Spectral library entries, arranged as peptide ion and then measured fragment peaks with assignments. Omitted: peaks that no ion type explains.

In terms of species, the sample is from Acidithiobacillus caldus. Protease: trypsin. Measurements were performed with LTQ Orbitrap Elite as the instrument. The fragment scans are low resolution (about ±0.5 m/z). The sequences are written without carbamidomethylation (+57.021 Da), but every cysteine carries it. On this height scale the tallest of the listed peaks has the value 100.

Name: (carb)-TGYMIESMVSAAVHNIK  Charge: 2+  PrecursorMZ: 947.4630
x=839.6 y=100 [y8]
x=1285.7 y=70 [y12]
x=1156.7 y=58 [y11]
x=609.4 y=49 [b5]
x=496.2 y=48 [b4]
x=681.5 y=38 [y6]
x=1157.7 y=36 [y11 M+1]
x=807.4 y=35 [b7-H2O]
x=511.3 y=34 [y4]
x=875.5 y=34 [y16^2+]
x=365.1 y=33 [b3]
x=840.6 y=33 [y8 M+1]
x=1286.7 y=32 [y12 M+1]
x=1069.6 y=32 [y10]
x=752.5 y=30 [y7]
x=1055.5 y=29 [b9]
x=1070.7 y=22 [y10 M+1]
x=738.4 y=20 [b6]
x=1398.9 y=18 [y13]
x=374.3 y=17 [y3]
x=1056.5 y=16 [b9 M+1]
x=497.2 y=13 [b4 M+1]
x=808.4 y=13 [b7-H2O M+1]
x=765.5 y=13 [y14^2+]
x=753.6 y=12 [y7 M+1]
x=512.4 y=11 [y4 M+1]
x=1399.9 y=10 [y13 M+1]
x=825.5 y=9 [b7]
x=1520.8 y=9 [b14]
x=337.1 y=9 [a3]
x=821.6 y=8 [y8-H2O]
x=1529.8 y=8 [y14]
Reliability: very likely

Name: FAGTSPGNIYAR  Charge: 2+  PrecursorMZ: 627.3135
x=790.5 y=100 [y7]
x=877.5 y=38 [y8]
x=791.5 y=30 [y7 M+1]
x=446.3 y=25 [b5-H2O]
x=878.5 y=13 [y8 M+1]
x=1035.6 y=13 [y10]
x=409.2 y=12 [y3]
x=377.2 y=9 [b4]
x=464.3 y=8 [b5]
x=1036.7 y=8 [y10 M+1]
x=518.3 y=7 [y10^2+]
x=359.2 y=5 [b4-H2O]
x=219.1 y=5 [b2]
x=693.5 y=4 [y6]
x=553.9 y=4 [y11^2+]
x=978.6 y=3 [y9]
x=845.6 y=3 [b9]
x=828.5 y=2 [b9-NH3]
x=276.2 y=2 [b3]
x=979.7 y=1 [y9 M+1]
Reliability: very likely